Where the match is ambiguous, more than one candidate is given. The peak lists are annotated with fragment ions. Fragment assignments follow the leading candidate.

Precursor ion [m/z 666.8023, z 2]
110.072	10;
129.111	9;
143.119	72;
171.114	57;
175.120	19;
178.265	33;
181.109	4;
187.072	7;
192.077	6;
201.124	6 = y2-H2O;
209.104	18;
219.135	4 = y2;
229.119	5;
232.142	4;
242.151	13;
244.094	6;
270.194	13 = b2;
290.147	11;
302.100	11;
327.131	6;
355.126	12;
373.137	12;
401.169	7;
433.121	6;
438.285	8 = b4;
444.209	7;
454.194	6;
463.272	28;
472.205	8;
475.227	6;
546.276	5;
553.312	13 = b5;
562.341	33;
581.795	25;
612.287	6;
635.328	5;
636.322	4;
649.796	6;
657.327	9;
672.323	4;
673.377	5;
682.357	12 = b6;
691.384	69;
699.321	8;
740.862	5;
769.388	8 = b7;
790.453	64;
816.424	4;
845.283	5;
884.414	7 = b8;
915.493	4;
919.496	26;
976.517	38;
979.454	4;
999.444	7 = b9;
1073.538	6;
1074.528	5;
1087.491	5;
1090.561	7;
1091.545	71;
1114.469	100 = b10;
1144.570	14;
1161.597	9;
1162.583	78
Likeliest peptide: RLPADESDDDLS (confidence 99%)
Modifications: none
Mass error: +4.5 ppm
Intensity explained: 16%
Bond coverage: 8 of 11
Protein: tRNA pseudouridine synthase A (truA, Q2KD49)
Protein's organism: Rhizobium etli
Residues the ladder does not order: R1-L2, P3-A4, L11-S12

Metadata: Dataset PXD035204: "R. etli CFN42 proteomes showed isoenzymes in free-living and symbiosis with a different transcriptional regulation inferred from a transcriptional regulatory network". Sample from Rhizobium etli CFN 42. Experimental condition: strain: CFN42; material: bacteroids from root nodules; setting: symbiosis with Phaseolus vulgaris; time: 18 days post-inoculation. The proteins underwent trypsin digestion. MS2 spectra: HCD, acquired on LTQ.